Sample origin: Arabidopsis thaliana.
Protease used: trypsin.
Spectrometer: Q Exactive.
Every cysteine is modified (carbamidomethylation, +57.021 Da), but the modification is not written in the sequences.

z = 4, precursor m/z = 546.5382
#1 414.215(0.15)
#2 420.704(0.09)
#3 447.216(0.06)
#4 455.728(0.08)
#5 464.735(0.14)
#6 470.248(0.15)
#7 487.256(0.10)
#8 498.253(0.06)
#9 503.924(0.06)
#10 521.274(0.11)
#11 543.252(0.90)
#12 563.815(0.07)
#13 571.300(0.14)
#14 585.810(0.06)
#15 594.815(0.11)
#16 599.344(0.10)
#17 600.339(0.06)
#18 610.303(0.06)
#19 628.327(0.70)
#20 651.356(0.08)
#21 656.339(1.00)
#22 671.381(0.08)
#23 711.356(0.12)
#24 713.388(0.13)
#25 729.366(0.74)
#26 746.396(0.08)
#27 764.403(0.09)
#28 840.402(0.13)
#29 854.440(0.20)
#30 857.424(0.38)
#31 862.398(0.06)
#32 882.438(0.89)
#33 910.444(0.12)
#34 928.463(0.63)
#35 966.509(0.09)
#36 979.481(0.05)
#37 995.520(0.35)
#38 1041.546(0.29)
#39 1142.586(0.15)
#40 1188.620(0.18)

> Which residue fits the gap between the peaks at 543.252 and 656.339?
The interval measures 113.087 and matches leucine or isoleucine (L/I), residue mass 113.084.

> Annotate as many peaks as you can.
mz,ion
414.215,b_3
420.704,y_8-17^2
455.728,y_9-18^2
464.735,y_9^2
470.248,y_4
487.256,int. PELF
521.274,y_10^2
543.252,b_4
571.300,y_5
585.810,y_11-18^2
594.815,y_11^2
600.339,int. PELFL
610.303,y_6-18
628.327,y_6
651.356,y_12^2
656.339,b_5
671.381,int. PELFLA
711.356,y_7-18
729.366,y_7
764.403,y_14^2
840.402,y_8-17
854.440,a_7
857.424,y_8
882.438,b_7
910.444,y_9-18
928.463,y_9
995.520,b_8
1041.546,y_10
1142.586,b_9
1188.620,y_11

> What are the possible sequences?
RQEELPELFLAQTGTGTHR (prob. 99%)